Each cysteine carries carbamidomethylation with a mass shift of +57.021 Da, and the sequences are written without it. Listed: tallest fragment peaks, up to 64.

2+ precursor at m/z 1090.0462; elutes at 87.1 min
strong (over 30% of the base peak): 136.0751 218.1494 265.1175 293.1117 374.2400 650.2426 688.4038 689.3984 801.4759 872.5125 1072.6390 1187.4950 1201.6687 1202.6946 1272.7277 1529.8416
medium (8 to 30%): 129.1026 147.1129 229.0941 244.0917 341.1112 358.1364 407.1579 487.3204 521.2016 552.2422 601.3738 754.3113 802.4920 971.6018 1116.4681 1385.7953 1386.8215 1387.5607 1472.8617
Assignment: YENNEGSLAETVAISNLGVAK
Chance of being right: 0.99
Mods: none; Monoisotopic mass: 2178.0804 Da; Matched intensity: 79%; Bond coverage: 17 of 20; Protein match: Cation-independent mannose-6-phosphate receptor (Igf2r, G3V824); Residues: 826-846; Measured neutral mass: 2178.078 Da; Order not fixed by the main ion series: Y1-E2, G6-S7, G18-V19
Fragment matches: {"y7": 688.4038, "y9": 872.5125, "y13": 1272.7277, "immonium Y": 136.0751, "y4": 374.2400, "y11": 1072.6390, "b2": 293.1117, "y12": 1201.6687, "y16": 1529.8416, "y2": 218.1494, "a2": 265.1175, "y8": 801.4759, "b5": 650.2426, "y10": 971.6018, "NN internal": 229.0941, "y14": 1385.7953, "y5": 487.3204, "ENN internal": 358.1364, "b3": 407.1579, "b4": 521.2016, "y1-18": 129.1026, "y6": 601.3738, "EN internal": 244.0917, "y1": 147.1129}

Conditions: The sample was sourced from Rattus norvegicus. The sample: material: neonatal cardiomyocyte and sympathetic neuron co-culture cells; treatment: co-culture with sympathetic stellate neurons. Enzymatic digestion was performed using trypsin. Data were collected on Q Exactive.